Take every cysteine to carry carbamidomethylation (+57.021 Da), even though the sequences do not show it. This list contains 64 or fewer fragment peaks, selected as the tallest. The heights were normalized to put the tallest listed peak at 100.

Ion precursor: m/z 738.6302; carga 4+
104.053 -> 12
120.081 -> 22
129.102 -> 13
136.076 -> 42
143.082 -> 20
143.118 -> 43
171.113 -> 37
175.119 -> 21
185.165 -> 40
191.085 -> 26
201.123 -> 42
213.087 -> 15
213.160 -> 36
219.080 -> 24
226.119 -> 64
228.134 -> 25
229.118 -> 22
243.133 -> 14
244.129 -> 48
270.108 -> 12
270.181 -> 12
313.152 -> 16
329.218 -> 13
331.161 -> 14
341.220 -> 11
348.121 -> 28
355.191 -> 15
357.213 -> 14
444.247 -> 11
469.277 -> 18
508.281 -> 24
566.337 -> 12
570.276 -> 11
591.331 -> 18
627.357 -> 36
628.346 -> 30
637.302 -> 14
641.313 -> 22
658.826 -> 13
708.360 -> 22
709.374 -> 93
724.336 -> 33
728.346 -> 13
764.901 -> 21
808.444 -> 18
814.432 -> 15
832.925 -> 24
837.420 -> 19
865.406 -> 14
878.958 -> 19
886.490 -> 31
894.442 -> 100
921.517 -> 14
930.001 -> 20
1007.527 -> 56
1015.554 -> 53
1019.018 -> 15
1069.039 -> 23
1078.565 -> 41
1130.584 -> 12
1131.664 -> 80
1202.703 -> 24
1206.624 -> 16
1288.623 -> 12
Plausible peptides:
1) GIIGPDYVTGSNLPSHSDIHISCLTGLK (confidence 60%)
2) another sequence or form (confidence 40%)
Measured neutral mass: 2950.492 Da
Ions assigned:
  129.102 y1-H2O
  136.076 Imm-Y
  143.118 a2
  171.113 b2
  201.123 y4-NH3(2+)
  341.220 b4
  832.925 y15(2+)
  1069.039 y20(2+)
Likely interfering peptide: GLVQALGLSNFNSR, 2+, precursor 738.40. Ions: y1 175.119, b3 270.181, b5 469.277, y5 637.302, y6 724.336, y7 837.420, y8 894.442, y9 1007.527, y10 1078.565, y11 1206.624

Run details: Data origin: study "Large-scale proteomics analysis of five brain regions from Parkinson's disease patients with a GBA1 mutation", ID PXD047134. The sample analysed here came from Homo sapiens. For digestion, trypsin was used. Fragment spectra were generated by HCD and measured on Q Exactive HF.